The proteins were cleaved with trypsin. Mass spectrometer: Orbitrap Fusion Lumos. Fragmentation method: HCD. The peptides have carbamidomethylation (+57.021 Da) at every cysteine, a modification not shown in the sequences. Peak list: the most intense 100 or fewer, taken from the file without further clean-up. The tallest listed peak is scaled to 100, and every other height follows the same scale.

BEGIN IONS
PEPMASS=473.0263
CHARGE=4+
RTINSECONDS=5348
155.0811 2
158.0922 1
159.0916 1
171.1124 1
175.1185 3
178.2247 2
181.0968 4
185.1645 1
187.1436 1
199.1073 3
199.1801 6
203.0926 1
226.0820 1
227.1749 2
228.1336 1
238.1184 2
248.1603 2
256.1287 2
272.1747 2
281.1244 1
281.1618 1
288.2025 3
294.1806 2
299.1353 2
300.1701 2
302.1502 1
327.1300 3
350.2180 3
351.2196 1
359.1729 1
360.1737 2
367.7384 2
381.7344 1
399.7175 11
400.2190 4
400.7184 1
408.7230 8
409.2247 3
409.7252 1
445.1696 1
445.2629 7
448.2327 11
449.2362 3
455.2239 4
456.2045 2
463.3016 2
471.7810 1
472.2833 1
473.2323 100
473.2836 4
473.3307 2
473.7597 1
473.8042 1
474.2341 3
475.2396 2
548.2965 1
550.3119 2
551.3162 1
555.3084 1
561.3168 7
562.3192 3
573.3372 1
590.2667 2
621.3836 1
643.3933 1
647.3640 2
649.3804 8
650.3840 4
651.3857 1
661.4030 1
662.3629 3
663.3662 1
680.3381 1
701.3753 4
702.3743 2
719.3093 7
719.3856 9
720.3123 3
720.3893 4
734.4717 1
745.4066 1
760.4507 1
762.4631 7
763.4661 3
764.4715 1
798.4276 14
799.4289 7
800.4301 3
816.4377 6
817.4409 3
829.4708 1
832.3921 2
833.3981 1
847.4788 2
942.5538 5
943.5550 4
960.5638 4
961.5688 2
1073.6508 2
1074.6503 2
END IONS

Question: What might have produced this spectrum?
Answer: {"LWLHVLPTLPGTLCLR": "confident, 99%"}

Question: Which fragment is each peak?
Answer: 798.4276 y7-H2O; 448.2327 y3; 399.7175 y7-H2O 2+; 719.3856 y6; 408.7230 y7 2+; 649.3804 b5; 762.4631 b6; 561.3168 y4; 799.4289 y7-H2O isotope; 816.4377 y7; 942.5538 b8-H2O; 720.3893 y6 isotope; 400.2190 y7-H2O 2+ isotope; 960.5638 b8; 701.3753 y6-H2O; 650.3840 b5 isotope; 943.5550 b8-H2O isotope; 181.0968 int PT-H2O; 409.2247 y7 2+ isotope; 763.4661 b6 isotope; 175.1185 y1; 288.2025 y2; 449.2362 y3 isotope; 817.4409 y7 isotope; 199.1073 int PT; 562.3192 y4 isotope; 662.3629 y5; 350.2180 int LHV; 800.4301 y7-H2O 2nd isotope; 550.3119 b4; 155.0811 int PG; 256.1287 int PGT; 238.1184 int PGT-H2O; 272.1747 a2; 961.5688 b8 isotope; 1073.6508 b9; 1074.6503 b9 isotope; 463.3016 int LHVL; 702.3743 y6-H2O isotope; 300.1701 b2; 409.7252 y7 2+ 2nd isotope; 663.3662 y5 isotope; 555.3084 y10-H2O 2+; 621.3836 a5; 400.7184 y7-H2O 2+ 2nd isotope; 381.7344 b6 2+; 651.3857 b5 2nd isotope; 281.1618 y4 2+; 159.0916 immonium W; 734.4717 a6; 171.1124 int PT-CO; 551.3162 b4 isotope; 351.2196 int LHV isotope; 158.0922 y1-NH3; 764.4715 b6 2nd isotope

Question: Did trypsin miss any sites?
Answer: The peptide contains none.

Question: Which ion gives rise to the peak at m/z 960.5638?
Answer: The peak at m/z 960.5638 is the ion b8, which here means the first 8 residues (LWLHVLPT), charge 1+.

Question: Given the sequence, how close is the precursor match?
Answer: Taking 473.0262 as the calculated m/z, the error equals +0.2 ppm.